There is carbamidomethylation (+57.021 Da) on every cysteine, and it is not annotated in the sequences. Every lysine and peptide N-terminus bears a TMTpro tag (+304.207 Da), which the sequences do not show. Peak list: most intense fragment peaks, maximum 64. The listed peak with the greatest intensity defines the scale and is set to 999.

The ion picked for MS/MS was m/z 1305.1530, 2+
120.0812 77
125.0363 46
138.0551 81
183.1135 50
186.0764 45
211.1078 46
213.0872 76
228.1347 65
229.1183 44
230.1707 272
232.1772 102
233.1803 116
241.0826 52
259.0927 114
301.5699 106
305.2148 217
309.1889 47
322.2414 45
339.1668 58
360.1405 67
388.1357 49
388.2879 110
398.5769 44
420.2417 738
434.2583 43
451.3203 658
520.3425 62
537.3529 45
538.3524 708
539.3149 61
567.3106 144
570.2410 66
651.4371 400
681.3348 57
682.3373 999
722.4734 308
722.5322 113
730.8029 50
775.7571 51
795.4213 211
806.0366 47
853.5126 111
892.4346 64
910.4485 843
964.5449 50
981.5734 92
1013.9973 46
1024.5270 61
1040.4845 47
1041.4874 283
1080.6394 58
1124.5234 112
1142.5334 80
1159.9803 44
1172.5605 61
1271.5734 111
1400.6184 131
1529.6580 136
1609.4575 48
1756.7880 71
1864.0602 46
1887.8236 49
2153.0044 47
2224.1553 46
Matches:
1. DFDLDMTEEEVQMALSK: 0.99
Modified residues: only the fixed ones
Molecular formula: C100[13C]14H183N21[15N]4O39S2
Precursor error: +0.6 ppm
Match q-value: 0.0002
Neutral mass: 2608.291 Da
Residues whose order the peaks leave open: none
Assignments: b3 at 682.3373; b5 at 910.4485; b1 at 420.2417; y2 at 538.3524; y1 at 451.3203; y3 at 651.4371; y4 at 722.4734; b6 at 1041.4874; tag ion at 305.2148; b4 at 795.4213; b2 at 567.3106; b10 at 1529.6580; b9 at 1400.6184; int EE at 259.0927; b7-H2O at 1124.5234; b8 at 1271.5734; y5 at 853.5126; y6 at 981.5734; b7 at 1142.5334; Imm-F at 120.0812; b12 at 1756.7880; int TEE at 360.1405; int VQ at 228.1347; b5-H2O at 892.4346; y2-H2O at 520.3425; a2 at 539.3149; y7 at 1080.6394; int EE-H2O at 241.0826; y6-NH3 at 964.5449; int EEE at 388.1357; b13 at 1887.8236; int DL at 229.1183

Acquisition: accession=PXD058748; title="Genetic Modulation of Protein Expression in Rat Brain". The analysed material came from Rattus norvegicus. Recorded for this sample: material: whole brain. Protein cleavage by trypsin. Instrument: Orbitrap Fusion; fragmentation: HCD.